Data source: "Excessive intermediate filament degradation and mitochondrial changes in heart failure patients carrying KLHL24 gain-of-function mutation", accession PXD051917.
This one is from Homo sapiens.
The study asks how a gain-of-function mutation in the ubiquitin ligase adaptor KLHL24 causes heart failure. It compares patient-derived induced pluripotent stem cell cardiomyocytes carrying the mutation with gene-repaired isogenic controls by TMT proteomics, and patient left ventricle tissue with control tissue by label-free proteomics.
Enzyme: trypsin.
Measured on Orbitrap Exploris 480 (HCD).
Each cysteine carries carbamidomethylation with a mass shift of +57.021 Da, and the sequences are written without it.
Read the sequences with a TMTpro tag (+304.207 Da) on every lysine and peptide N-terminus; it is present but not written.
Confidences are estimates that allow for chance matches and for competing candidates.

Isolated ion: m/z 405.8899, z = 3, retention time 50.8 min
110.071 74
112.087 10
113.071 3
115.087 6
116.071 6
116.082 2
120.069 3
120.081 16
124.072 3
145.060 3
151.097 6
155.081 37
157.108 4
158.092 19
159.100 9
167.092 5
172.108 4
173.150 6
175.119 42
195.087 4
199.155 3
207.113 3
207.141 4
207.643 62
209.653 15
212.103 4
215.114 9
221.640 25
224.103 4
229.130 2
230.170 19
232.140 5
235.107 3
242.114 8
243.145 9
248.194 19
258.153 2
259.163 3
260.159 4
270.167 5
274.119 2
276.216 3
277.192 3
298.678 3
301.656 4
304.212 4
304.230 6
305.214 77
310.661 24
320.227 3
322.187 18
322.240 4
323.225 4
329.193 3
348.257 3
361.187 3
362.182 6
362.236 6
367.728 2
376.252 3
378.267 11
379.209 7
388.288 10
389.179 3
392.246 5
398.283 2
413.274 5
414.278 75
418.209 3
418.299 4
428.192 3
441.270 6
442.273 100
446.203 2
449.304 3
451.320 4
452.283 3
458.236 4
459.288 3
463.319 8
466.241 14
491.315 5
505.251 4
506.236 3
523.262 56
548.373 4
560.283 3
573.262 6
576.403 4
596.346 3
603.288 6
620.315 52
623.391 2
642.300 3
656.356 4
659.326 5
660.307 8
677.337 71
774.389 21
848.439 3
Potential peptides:
* HPGPGSFGR, near certain
Elemental formula: C48[13C]7H83N15[15N]2O14
Protein match: Ephrin-B3 (EFNB3, Q15768)
Residues: 263-271
Species: Homo sapiens
Order not shown by the fragments: none
Labelled peaks: 442.273 is b1, 305.214 is intact tag, 414.278 is a1, 110.071 is imm(H), 677.337 is y7, 523.262 is y5, 620.315 is y6, 175.119 is y1, 155.081 is int PG, 221.640 is b1++, 310.661 is y6++, 774.389 is y8, 158.092 is y1-NH3, 120.081 is imm(F), 466.241 is y4, 112.087 is imm(R-NH3), 215.114 is y2-NH3, 242.114 is int PGS, 660.307 is y7-NH3, 379.209 is y3, 603.288 is y6-NH3, 362.182 is y3-NH3, 659.326 is y7-H2O, 232.140 is y2, 270.167 is b2++, 301.656 is y6-H2O++, 505.251 is y5-H2O, 224.103 is int PGS-H2O, 212.103 is int GPG, 157.108 is y1-H2O, 207.113 is int SF-CO, 298.678 is b3++, 389.179 is int PGSF, 145.060 is int GS, 235.107 is int SF, 506.236 is y5-NH3, 596.346 is b3, 446.203 is int PGSFG